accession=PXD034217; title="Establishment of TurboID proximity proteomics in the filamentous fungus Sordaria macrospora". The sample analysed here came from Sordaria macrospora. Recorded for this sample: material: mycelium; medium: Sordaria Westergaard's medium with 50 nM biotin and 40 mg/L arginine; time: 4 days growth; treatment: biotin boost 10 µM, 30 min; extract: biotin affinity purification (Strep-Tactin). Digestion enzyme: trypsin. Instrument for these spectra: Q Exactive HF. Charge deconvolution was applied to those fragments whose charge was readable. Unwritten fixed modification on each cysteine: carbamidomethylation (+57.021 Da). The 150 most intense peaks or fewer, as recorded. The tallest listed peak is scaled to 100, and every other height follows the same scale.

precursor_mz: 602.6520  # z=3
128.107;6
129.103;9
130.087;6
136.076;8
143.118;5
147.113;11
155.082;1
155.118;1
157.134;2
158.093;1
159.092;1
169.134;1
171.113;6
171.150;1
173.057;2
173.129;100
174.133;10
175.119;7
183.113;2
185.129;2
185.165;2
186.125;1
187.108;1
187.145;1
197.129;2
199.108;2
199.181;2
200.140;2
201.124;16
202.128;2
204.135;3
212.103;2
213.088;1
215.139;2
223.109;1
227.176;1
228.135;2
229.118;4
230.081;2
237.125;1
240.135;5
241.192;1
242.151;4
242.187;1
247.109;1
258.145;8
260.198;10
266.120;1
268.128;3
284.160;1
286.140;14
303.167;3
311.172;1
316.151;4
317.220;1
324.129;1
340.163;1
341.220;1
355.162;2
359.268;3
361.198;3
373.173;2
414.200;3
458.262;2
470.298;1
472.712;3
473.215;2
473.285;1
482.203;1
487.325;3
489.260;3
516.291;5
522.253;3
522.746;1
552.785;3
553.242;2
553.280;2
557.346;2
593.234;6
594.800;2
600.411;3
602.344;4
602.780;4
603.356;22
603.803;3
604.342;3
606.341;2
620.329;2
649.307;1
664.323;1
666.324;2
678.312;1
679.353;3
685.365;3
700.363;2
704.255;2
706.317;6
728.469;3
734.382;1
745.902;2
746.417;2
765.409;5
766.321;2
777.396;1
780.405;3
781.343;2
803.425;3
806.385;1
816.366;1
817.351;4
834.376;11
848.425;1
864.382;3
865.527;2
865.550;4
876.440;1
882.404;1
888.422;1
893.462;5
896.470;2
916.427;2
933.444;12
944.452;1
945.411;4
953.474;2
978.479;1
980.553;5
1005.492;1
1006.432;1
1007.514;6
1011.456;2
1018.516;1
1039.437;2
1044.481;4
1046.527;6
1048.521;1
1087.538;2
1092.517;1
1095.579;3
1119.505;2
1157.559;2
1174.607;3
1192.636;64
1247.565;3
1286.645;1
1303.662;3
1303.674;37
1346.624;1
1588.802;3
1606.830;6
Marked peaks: y1 +K at 147.113, y2 +I at 260.198, y3 +V at 359.268, y4 +Q at 487.325, y5 +I at 600.411, y6 +Q at 728.469, y7 +H at 865.527, y8 +D at 980.553, y9 +D at 1095.579, y10 +P at 1192.636, y13(2+) +GIQ at 745.902, y14(2+) +D at 803.425, b2 +SI at 201.124, b3 +D at 316.151, b4 +G at 373.173, y1-18 at 129.103, y1-17 at 130.087, y2-18 at 242.187, y4-17 at 470.298, y11-17 at 1303.662, y14-17 at 1588.802, b2-18 at 183.113, b4-18 at 355.162, a2 at 173.129, int(GI-28) at 143.118, int(GI) at 171.113, int(DG) at 173.057, int(QV-28) at 200.140, int(PD) at 213.088, int(QV) at 228.135, int(ID) at 229.118, int(IQ) at 242.151, int(IDG) at 286.140, int(IQV) at 341.220, int(DGIQ) at 414.200, int(PDDHQ) at 593.234, int(PDDHQI) at 706.317, a2 13C at 174.133, b2 13C at 202.128
Call: SIDGIQPDDHQIQVIK
How sure: almost certain
Calculated monoisotopic mass: 1804.9319 Da; Intensity explained: 50%; Protein's organism: Sordaria macrospora; Measured neutral mass: 1804.934 Da